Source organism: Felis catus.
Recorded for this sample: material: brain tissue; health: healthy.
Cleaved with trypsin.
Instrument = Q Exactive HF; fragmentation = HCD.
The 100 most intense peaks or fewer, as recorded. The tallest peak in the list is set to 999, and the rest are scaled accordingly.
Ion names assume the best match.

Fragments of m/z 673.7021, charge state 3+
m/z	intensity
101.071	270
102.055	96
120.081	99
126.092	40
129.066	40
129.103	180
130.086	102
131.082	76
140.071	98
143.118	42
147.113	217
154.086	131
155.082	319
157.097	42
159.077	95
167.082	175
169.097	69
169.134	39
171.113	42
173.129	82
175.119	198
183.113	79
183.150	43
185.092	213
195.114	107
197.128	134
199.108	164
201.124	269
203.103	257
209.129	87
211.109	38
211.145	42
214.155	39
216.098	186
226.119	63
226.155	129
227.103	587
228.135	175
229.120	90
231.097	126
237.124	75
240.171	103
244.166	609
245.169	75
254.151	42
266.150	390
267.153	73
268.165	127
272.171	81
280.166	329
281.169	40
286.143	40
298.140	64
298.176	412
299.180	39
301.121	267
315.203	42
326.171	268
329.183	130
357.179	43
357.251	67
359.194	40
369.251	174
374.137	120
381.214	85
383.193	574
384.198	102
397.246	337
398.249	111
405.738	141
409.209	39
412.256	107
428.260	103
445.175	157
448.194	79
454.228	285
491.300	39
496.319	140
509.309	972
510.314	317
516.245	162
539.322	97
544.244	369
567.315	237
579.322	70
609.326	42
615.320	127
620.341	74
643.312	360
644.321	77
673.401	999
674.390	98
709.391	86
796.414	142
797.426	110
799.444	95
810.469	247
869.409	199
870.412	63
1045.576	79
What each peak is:
- Imm-Q, 101.071
- Imm-E, 102.055
- y1-18, 129.103
- y1-17, 130.086
- y1, 147.113
- a2, 169.134
- b2, 197.128
- y2-18, 226.155
- y2, 244.166
- y2 iso1, 245.169
- AVP internal, 268.165
- a3, 298.176
- a3 iso1, 299.180
- b3, 326.171
- EVQ internal, 357.179
- y3, 357.251
- PEM(+15.99) internal, 374.137
- y7(2+), 405.738
- b4-64, 409.209
- PEM(+15.99)A internal, 445.175
- PEVQ internal, 454.228
- a5, 516.245
- b5, 544.244
- PEVQL internal, 567.315
- a6, 615.320
- b6, 643.312
- b6 iso1, 644.321
- y7, 810.469
- b8, 869.409
- b8 iso1, 870.412
ID: VPEM(+15.99)AVPEVQLPEVQLPK (confident)
Modifications: oxidation on M4; Calculated mass: 2018.0758 Da; Mass error: +4.3 ppm; Backbone bonds with an ion: 9 of 17; From protein: PDZ domain-containing protein (PRX, A0ABI8AN13); Taxon: Felis catus